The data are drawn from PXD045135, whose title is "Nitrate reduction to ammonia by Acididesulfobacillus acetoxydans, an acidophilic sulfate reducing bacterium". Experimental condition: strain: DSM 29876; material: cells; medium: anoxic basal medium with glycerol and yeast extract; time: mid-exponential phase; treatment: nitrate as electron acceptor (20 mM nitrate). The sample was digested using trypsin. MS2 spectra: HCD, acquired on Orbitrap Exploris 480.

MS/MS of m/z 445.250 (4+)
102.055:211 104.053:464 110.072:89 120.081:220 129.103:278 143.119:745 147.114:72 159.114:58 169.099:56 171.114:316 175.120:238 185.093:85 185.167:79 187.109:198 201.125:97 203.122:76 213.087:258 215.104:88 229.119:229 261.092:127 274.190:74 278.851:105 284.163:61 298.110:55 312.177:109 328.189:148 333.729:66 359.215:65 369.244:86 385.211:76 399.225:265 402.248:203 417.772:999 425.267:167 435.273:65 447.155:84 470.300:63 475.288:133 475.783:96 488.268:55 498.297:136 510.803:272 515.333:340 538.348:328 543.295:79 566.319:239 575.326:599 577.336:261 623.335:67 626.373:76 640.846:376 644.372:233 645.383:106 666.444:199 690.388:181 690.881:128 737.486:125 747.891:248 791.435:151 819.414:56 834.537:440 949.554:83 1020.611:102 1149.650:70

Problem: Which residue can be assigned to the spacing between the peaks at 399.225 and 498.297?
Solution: Gap of 99.072 observed, consistent with residue mass 99.068 for valine (V).

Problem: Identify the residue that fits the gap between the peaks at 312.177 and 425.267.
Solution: The gap amounts to 113.090; the matching residue is leucine or isoleucine (L/I) at residue mass 113.084.

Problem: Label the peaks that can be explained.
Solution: y1 +R = 175.120 | y2 +H = 312.177 | y3 +I = 425.267 | y4 +L = 538.348 | y5 +K = 666.444 | y5++ = 333.729 | y6 +A = 737.486 | y6++ = 369.244 | y7 +P = 834.537 | y7++ = 417.772 | y7+++ = 278.851 | y8 +D = 949.554 | y8++ = 475.288 | y9 +A = 1020.611 | y9++ = 510.803 | y10 +E = 1149.650 | y10++ = 575.326 | y11++ +M = 640.846 | y12++ +V = 690.388 | y13++ +D = 747.891 | b2 +AV = 171.114 | b4 +ID = 399.225 | b5 +V = 498.297 | y10-H2O++ = 566.319 | a2 = 143.119 | a5 = 470.300 | int. PA = 169.099 | int. DP-CO = 185.093 | int. DV-CO = 187.109 | int. ID-CO = 201.125 | int. DP = 213.087 | int. DV = 215.104 | int. ID = 229.119 | int. ME = 261.092 | int. VID = 328.189 | int. MEAD = 447.155 | Imm-E = 102.055 | Imm-M = 104.053 | Imm-H = 110.072

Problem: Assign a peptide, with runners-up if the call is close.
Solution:
#1 AVIDVMEADPAKLIHR | 0.99
Apparently also in the isolation window: MKVPSFELQVR [z=3] - y2 = 274.190 | b3 = 359.215 | y3 = 402.248 | y4 = 515.333 | b5 = 543.295 | y5 = 644.372 | b7 = 819.414